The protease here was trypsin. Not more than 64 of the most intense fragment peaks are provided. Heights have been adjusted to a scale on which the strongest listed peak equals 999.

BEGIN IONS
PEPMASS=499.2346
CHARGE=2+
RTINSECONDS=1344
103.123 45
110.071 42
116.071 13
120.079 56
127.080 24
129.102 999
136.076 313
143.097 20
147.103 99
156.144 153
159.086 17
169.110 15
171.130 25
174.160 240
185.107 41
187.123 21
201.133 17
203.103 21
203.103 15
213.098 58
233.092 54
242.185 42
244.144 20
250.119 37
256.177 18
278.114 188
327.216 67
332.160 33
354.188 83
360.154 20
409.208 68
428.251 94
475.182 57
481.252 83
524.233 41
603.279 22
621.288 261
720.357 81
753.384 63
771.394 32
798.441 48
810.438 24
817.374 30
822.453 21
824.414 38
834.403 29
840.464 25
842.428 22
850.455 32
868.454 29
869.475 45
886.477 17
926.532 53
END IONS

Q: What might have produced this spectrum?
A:
1) YNVPDFDK: near certain

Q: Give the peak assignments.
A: F immonium (120.079), y(1)-18 (129.102), Y immonium (136.076), a(2) (250.119), b(2) (278.114), b(3)-17 (360.154), y(3) (409.208), int PDFD (475.182), y(4) (524.233), y(5)-18 (603.279), y(5) (621.288), y(6) (720.357), y(7)-17 (817.374), y(7) (834.403)

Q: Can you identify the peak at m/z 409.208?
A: Peak m/z 409.208 -> y(3): the last 3 residues (FDK), charge 1+.

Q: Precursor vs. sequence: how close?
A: The m/z should be 499.2349 in theory, so the error is -0.6 ppm.